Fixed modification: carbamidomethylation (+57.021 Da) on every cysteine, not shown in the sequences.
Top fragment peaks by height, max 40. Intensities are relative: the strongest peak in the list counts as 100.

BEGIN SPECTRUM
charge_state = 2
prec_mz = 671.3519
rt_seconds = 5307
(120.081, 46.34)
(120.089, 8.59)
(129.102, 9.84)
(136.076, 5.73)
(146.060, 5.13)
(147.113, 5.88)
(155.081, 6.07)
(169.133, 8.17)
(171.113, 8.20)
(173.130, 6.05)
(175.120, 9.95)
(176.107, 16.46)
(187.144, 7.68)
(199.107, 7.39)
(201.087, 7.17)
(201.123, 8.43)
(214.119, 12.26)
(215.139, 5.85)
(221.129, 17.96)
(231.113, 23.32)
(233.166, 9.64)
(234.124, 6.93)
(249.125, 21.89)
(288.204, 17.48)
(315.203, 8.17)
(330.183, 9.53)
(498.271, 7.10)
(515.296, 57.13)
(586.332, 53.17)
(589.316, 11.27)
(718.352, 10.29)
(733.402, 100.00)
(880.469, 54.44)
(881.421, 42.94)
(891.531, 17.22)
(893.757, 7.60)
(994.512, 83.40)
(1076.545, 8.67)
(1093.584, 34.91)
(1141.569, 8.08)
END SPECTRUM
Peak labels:
- 120.081: imm F
- 173.130: internal TV-CO
- 175.120: y1
- 201.123: internal TV
- 214.119: internal VN
- 221.129: a2
- 231.113: b2-H2O
- 249.125: b2
- 330.183: b3-H2O
- 498.271: y5-NH3
- 515.296: y5
- 586.332: y6
- 733.402: y7
- 880.469: y8
- 994.512: y9
- 1093.584: y10
Top candidate: FTVNFFAPVSGR
Assignment confidence: 0.99
PTMs: none | Precursor mass error: +1.1 ppm | Backbone bonds with an ion: 7 of 11 | Protein match: ubiquitinyl hydrolase 1 (TGME49_246090, A0A125YZJ4) | Location: 344-355 | Taxon: Toxoplasma gondii

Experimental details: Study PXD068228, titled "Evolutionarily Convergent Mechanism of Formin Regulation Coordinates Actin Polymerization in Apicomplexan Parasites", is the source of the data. Sample species: Toxoplasma gondii ME49. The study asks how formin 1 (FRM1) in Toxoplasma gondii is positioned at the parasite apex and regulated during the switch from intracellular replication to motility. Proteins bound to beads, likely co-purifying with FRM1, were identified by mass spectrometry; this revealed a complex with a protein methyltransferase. Peptides were produced with trypsin as the protease. Measured on Orbitrap Eclipse.